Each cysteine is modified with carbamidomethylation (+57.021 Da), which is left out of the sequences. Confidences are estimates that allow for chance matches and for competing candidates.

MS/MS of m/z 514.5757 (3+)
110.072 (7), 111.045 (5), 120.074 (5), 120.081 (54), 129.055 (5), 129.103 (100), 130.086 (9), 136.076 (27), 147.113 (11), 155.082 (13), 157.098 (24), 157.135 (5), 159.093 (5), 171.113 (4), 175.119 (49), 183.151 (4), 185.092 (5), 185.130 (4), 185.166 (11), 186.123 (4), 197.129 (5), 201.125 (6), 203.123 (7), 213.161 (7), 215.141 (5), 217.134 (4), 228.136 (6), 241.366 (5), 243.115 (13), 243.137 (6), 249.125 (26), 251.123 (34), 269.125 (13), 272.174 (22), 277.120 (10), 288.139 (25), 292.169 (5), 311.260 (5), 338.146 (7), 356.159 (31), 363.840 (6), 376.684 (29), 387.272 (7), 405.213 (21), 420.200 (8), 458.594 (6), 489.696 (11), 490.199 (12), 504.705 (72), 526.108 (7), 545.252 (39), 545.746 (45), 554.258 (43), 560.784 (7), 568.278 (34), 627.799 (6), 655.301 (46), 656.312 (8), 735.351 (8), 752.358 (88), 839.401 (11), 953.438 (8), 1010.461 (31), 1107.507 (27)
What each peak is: 120.08 = imm(F) | 129.10 = a2 | 136.08 = imm(Y) | 155.08 = int. PG | 157.10 = b2 | 175.12 = y1 | 185.09 = int. SP | 269.13 = int. PGN | 288.14 = b3 | 356.16 = int. PGNS | 376.68 = y6++ | 405.21 = y3 | 420.20 = y7++ | 545.25 = y10-H2O++ | 545.75 = y10-NH3++ | 554.26 = y10++ | 568.28 = y4 | 627.80 = y11++ | 655.30 = y5 | 752.36 = y6 | 839.40 = y7 | 953.44 = y8 | 1010.46 = y9 | 1107.51 = y10
Ranking:
  GVMFPGNSPSYTER (0.99)
PTMs: none | Elemental formula: C67H100N18O22S | Calculated monoisotopic mass: 1540.6980 Da | Precursor error: +4.7 ppm | Cleavages seen: 11 of 13 | Source protein: Serine/threonine-protein phosphatase 4 regulatory subunit 2 (PPP4R2, Q9NY27) | Taxon: Homo sapiens | Order not fixed by the main ion series: G1-V2, T12-E13

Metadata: The sample analysed here came from Homo sapiens. Fragmentation was done with HCD.